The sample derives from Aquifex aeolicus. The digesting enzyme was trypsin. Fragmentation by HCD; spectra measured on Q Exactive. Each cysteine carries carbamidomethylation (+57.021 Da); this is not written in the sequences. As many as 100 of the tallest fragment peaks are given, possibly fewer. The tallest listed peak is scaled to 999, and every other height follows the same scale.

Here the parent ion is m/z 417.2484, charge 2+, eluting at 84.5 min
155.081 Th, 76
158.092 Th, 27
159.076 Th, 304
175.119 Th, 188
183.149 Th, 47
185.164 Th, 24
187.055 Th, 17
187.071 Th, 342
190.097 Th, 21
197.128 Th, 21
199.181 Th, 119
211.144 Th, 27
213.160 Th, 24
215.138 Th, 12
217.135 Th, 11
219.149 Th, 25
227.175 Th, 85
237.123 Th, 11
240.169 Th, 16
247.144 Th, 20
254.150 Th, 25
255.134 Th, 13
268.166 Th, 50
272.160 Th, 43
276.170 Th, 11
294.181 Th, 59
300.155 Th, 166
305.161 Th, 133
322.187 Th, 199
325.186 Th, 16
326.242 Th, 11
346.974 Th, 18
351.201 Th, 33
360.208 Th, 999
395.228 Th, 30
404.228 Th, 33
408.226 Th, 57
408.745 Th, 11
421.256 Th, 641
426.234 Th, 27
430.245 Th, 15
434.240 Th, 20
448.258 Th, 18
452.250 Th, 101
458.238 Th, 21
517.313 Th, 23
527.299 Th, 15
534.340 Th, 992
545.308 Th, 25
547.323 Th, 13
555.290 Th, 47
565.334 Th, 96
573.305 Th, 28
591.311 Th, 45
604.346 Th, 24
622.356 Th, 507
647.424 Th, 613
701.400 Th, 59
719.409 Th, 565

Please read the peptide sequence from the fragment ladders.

The precursor's neutral mass is 832.482 Da, given m/z 417.2484 and charge 2+.

y series read C-terminus first; origin at water plus a proton (19.018):
y1 175.119: +156.101 = R
y2 322.187: +147.068 = F
y3 421.256: +99.069 = V
y4 534.340: +113.084 = L/I
y5 647.424: +113.084 = L/I
MH+ exceeds the last y ion by 186.07, corresponding to possibly W, or A + D, or E + G

b fragments, read from the N-terminus, starting with one proton (1.007):
b(n) 187.071: +186.064 = possibly W, or A + D, or E + G
b(n) 300.155: +113.084 = L/I

So far the sequence reads (186.064 Da)LLVFR, with masses in place of the unread parts. I and L are not distinguished.

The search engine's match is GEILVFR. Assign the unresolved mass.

186.064 = GE (calculated 186.064)
The whole peptide comes to 832.481 Da, against 832.482 measured.

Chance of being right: 99%
Matched peaks:
y4 534.340
y3 421.256
y5 647.424
b2 187.071
a2 159.076
y2 322.187
y1 175.119
b3 300.155
y2-NH3 305.161
int(IL-CO) 199.181
int(IL) 227.175
a3 272.160
y3-NH3 404.228
b4-H2O 395.228
y1-NH3 158.092
int(VF-CO) 219.149
int(LV) 213.160
int(LV-CO) 185.164
y4-NH3 517.313
int(VF) 247.144
int(ILV) 326.242